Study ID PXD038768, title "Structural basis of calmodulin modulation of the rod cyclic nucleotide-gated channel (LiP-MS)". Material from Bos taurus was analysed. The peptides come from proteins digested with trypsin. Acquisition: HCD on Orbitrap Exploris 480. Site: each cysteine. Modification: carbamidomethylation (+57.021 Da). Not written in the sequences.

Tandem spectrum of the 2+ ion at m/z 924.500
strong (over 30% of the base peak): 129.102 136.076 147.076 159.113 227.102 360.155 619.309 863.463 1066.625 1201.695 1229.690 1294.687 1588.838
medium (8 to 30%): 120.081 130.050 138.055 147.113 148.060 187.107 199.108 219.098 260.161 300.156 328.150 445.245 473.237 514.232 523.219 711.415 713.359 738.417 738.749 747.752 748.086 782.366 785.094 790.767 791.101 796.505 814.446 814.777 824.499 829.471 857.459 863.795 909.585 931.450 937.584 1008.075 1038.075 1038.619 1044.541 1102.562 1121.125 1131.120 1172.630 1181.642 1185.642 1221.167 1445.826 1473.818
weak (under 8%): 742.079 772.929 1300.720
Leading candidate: VRVPTTGIIEYPFDLQ
Confidence in the match: confident, 99%
Formula: C86H134N20O25; Monoisotopic mass: 1846.9829 Da; Share of listed intensity explained: 44%; Backbone bonds with an ion: 8 of 15; Protein's organism: Bos taurus; Order taken from the database: V1-G7, P12-F13
Annotated peaks: 120.081: imm F; 130.050: y1-17; 136.076: imm Y; 147.076: y1; 260.161: y2; 300.156: int. PTT; 360.155: int. PFD; 473.237: int. PFDL; 523.219: int. YPFD; 619.309: y5; 711.415: b7; 782.366: y6; 796.505: a8; 824.499: b8; 909.585: a9; 937.584: b9; 1066.625: b10; 1201.695: a11; 1229.690: b11; 1473.818: b13; 1588.838: b14